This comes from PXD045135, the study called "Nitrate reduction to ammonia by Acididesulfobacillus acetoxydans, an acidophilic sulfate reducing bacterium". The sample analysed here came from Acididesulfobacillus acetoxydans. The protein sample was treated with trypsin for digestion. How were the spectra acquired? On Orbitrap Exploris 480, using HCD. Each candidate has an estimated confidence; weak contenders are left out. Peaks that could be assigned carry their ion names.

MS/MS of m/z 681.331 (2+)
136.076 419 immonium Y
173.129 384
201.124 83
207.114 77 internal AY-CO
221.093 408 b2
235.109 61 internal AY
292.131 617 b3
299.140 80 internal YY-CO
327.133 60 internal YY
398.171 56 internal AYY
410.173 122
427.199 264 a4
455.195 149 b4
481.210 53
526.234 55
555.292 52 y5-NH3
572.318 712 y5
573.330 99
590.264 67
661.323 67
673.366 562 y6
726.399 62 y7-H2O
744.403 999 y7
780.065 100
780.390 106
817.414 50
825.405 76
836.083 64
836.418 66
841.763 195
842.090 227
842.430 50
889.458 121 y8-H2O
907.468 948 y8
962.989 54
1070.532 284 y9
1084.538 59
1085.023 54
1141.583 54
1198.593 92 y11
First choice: YGAYYATPAQTR
Est. probability: 99%
Modifications: none | Elemental formula: C62H88N16O19 | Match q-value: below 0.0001 | Protein's organism: Acididesulfobacillus acetoxydans | Observed mass: 1360.647 Da